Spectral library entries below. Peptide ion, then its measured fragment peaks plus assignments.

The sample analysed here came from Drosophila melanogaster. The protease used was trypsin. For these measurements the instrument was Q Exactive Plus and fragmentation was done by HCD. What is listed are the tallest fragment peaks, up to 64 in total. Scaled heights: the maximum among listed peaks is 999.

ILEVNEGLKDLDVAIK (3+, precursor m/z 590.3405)
129.10 196 y1-18
130.07 35
130.09 93 y1-17
136.08 60
147.11 208 y1
157.13 122
159.09 161
159.11 51
175.12 33
183.11 33
185.13 58
199.18 673 a2
201.12 59
215.14 51 internal-LE-28
221.13 102
227.18 222 b2
243.13 87 internal-LE
244.09 43 internal-NE
249.12 29
260.20 122 y2
269.10 69
301.11 41 internal-NEG
314.15 46
331.23 83 y3
356.22 36 b3
397.21 47
416.73 32
430.30 190 y4
465.26 188
490.27 33
490.76 40
500.28 92
536.33 63 y10^2
545.33 28 y5
597.33 51
642.35 28
657.87 160 y12^2
658.42 34 y6
707.40 262 y13^2
710.41 76
747.38 48
762.92 167 y14-18^2
771.92 999 y14^2
773.44 136 y7
811.46 123
817.93 34
828.46 545 y15^2
832.46 48
839.40 49
875.47 29
876.47 33
885.43 29
901.54 66 y8
929.51 68
997.53 117
1014.62 28 y9
1071.64 93 y10
1113.54 92
1200.69 38 y11
1226.63 36
1283.65 50
1284.64 30
1314.73 31 y12
1396.74 49
Certainty: 0.99

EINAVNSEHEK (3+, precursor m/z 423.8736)
88.04 85
97.17 65
102.06 72 a1
110.07 122 immonium H
112.09 65
116.08 89
129.07 168
129.10 493 y1-18
130.09 68 y1-17
136.08 71
141.07 87
143.11 86
143.12 188
147.11 178 y1
152.07 68
158.09 282
159.10 80
171.11 128
175.12 187
186.09 175
197.13 999
215.14 328 a2
225.12 164 b2-18
229.13 95
235.08 64
240.13 116
268.13 63
285.16 118 internal-NAV
331.81 98
339.17 234 b3-18
344.17 109
363.66 75 y6-17^2
372.17 173 y6^2
378.23 109
379.70 180
385.23 75
385.73 88
386.21 65
391.72 80
393.22 67
399.24 74
407.24 99
410.20 70 b4-18
413.21 101 y3
414.22 105
414.25 84
415.23 84
421.70 166 y7^2
457.22 134 y8^2
462.21 103
464.25 94
490.24 63
497.22 73
505.73 159 y9-17^2
514.24 149 y9^2
515.75 460
519.73 75
521.25 81
542.26 63 y4
614.35 110
629.29 205 y5
726.31 88 y6-17
743.33 497 y6
842.40 158 y7
Certainty: 0.99

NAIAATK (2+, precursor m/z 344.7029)
56.05 74
57.07 103
60.05 175
60.06 86
63.42 107
63.42 725
70.07 659
71.09 75
72.08 464
74.06 91 immonium T
84.05 150
84.08 616 immonium K-17
86.10 629 immonium L/I
87.06 222 a1
88.04 274
90.95 58
97.17 72
97.17 103
102.06 92
104.05 57
109.10 62
110.07 278
113.07 64
115.09 93
128.11 62
129.10 999 y1-18
130.09 184 y1-17
141.07 102
143.12 87
147.11 303 y1
157.13 60
158.09 554 a2
171.11 58
173.13 80
174.99 83
175.12 365
185.13 62
185.16 72
186.09 217 b2
197.13 100
237.12 94
240.10 82
240.13 74
248.16 204 y2
250.64 201
250.90 153
271.15 99
274.19 171
299.17 63 b3
314.17 59
319.20 135 y3
327.08 63
327.68 301
335.70 75 p-18^2
362.03 72
374.20 193
390.24 376 y4
402.19 91
403.23 93
500.28 342
503.32 262 y5
530.29 63
574.36 88 y6
584.34 83
Certainty: 0.99

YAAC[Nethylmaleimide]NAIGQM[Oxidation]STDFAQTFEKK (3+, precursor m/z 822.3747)
186.09 97 internal-NA
201.07 81
207.11 999 a2
235.11 785 b2
272.11 91 internal-AC[Nethylmaleimide]-28
275.21 162 y2
294.15 111
299.17 65 internal-NAI
300.10 92 internal-AC[Nethylmaleimide]
306.14 214 b3
343.11 82 internal-C[Nethylmaleimide]N
395.20 133
404.25 62 y3
414.14 245 internal-AC[Nethylmaleimide]N
485.18 207 internal-AAC[Nethylmaleimide]N
499.77 63 y8^2
508.28 59
551.32 110 y4
553.33 64
556.22 59
596.82 111
631.22 108 b5-17
652.37 235 y5
702.25 95 b6-17
719.28 110 b6
724.84 122 y12^2
763.40 57 y6-17
780.36 58 y13-17^2
780.43 108 y6
780.86 68 y13-17^2+i
785.38 178 y14-64^2
789.43 283
790.93 720
799.87 62
808.88 57
813.92 78
814.42 96
817.38 600 y14^2
841.92 74 y15-64^2
842.42 97 y15-64^2+i
851.46 154 y7
873.92 490 y15^2
877.44 69 y16-64^2
909.44 226 y16^2
913.46 61
966.46 264 y17^2
993.49 66
998.53 204 y8
1000.53 67
1064.53 125
1071.98 58 y18-17^2
1072.55 62
1080.49 241 y18^2
1084.01 162 y19-64^2
1107.50 68 y19-17^2
1113.56 142 y9
1116.01 409 y19^2
1151.53 132 y20^2
1214.61 96 y10
1301.64 191 y11
1384.67 80 y12-64
1448.67 93 y12
1569.75 80 y14-64
1633.75 228 y14
Certainty: 0.99